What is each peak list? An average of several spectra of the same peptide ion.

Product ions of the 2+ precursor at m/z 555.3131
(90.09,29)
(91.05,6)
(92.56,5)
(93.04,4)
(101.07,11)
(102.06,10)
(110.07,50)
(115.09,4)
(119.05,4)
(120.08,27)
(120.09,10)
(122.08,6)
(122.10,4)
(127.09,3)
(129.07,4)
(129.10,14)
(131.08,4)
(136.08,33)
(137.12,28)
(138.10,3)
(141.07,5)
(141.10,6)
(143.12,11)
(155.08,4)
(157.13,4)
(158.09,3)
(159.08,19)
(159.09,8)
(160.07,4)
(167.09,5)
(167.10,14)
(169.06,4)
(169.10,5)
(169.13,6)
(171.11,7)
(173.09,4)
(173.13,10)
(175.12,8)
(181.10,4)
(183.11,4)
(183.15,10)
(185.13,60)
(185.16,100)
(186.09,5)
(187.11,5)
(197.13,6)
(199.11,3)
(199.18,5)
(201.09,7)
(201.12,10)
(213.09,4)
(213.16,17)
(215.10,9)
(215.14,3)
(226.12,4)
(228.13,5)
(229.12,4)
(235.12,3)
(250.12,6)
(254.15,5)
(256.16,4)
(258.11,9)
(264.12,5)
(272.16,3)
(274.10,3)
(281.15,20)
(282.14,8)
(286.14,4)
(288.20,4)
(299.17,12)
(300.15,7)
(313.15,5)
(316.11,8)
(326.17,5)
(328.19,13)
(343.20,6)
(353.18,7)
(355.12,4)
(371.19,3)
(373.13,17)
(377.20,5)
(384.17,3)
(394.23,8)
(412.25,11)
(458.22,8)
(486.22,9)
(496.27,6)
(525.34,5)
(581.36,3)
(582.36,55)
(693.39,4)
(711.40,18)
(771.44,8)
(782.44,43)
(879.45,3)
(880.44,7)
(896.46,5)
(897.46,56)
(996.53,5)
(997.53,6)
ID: LVDAEGLINR[Label:13C(6)15N(4)], very strong, 99%
Calculated monoisotopic mass: 1108.6116 Da
From protein: Dihydroorotate dehydrogenase (quinone) (pyrD, P0A7E1)
Taxon: Escherichia coli
Residues whose order the peaks leave open: none
Fragment annotation: 102.06 = imm(E), 185.13 = y1, 185.16 = a2, 213.16 = b2, 258.11 = internal-AEG, 282.14 = y2-17, 286.14 = internal-VDA, 299.17 = y2, 300.15 = internal-EGL, 316.11 = internal-DAE, 328.19 = b3, 371.19 = internal-AEGL, 373.13 = internal-DAEG, 412.25 = y3, 525.34 = y4, 582.36 = y5, 693.39 = y6-18, 711.40 = y6, 782.44 = y7, 879.45 = y8-18, 880.44 = y8-17, 897.46 = y8, 996.53 = y9, 997.53 = y9 isotope

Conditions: Taxon: Escherichia coli. Fragmentation technique: HCD.